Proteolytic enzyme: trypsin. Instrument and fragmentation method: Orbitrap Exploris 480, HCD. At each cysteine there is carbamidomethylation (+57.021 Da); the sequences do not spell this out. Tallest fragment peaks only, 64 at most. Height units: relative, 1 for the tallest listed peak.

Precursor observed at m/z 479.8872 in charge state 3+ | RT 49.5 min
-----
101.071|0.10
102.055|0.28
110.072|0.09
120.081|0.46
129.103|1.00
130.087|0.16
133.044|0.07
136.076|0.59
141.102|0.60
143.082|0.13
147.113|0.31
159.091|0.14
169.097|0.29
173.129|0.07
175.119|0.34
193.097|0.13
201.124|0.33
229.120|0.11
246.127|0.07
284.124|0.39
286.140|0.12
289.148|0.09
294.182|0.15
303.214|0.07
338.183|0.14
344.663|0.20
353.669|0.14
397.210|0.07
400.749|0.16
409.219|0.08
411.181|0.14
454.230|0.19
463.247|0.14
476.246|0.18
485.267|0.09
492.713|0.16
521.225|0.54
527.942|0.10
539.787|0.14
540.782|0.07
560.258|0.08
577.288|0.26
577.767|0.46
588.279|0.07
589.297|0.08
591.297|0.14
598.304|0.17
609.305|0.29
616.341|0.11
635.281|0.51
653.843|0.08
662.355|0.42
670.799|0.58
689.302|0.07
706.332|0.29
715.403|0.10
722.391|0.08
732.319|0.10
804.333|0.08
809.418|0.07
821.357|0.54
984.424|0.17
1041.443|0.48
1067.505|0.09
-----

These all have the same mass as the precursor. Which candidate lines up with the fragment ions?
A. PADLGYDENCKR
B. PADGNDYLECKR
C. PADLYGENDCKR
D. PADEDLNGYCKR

Best fit: A

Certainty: firm
Identified fragments: 102.055 = immonium E; 133.044 = immonium C(cam); 136.076 = immonium Y; 141.102 = a2; 169.097 = b2; 175.119 = y1; 201.124 = int. DL-CO; 229.120 = int. DL; 284.124 = b3; 286.140 = int. DLG; 289.148 = y4^2; 303.214 = y2; 344.663 = y5-H2O^2; 353.669 = y5^2; 397.210 = b4; 411.181 = y6^2; 454.230 = b5; 463.247 = y3; 492.713 = y7^2; 521.225 = y8^2; 560.258 = y4-NH3; 577.288 = y4; 577.767 = y9^2; 635.281 = y10^2; 670.799 = y11^2; 689.302 = y5-NH3; 706.332 = y5; 732.319 = b7; 804.333 = y6-NH3; 821.357 = y6; 984.424 = y7; 1041.443 = y8